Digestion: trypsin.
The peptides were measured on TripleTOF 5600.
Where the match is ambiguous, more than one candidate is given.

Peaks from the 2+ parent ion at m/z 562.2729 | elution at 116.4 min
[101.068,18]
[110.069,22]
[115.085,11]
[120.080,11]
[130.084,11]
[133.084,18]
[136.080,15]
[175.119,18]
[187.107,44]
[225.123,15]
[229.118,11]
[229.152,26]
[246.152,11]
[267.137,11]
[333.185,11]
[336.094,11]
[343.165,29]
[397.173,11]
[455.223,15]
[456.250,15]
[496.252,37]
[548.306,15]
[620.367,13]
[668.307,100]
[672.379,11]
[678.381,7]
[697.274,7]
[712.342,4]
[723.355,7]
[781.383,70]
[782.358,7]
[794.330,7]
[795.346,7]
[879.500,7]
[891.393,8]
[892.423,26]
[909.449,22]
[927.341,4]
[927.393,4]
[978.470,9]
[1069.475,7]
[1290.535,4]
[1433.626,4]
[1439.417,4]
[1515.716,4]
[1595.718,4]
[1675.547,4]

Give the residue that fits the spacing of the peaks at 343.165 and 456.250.
The residue matching the gap of 113.085 is leucine or isoleucine (L/I), residue mass 113.084.

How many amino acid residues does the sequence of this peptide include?
It has 10 residues.

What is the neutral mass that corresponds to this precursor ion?
Computed: 1122.531 Da. Method: (m/z − 1.00728) × 2.

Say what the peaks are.
175.12 -> y_1 +R, 246.15 -> y_2 +A, 333.19 -> y_3 +S, 496.25 -> y_4 +Y, 668.31 -> y_6 +GD, 781.38 -> y_7 +L, 909.45 -> y_8 +Q, 455.22 -> y_8²⁺, 343.17 -> b_3 +DVQ, 456.25 -> b_4 +L, 892.42 -> y_8-NH3, 187.11 -> a_2

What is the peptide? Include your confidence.
  DVQLGDYSAR [99%]

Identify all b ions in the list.
b3 and b4.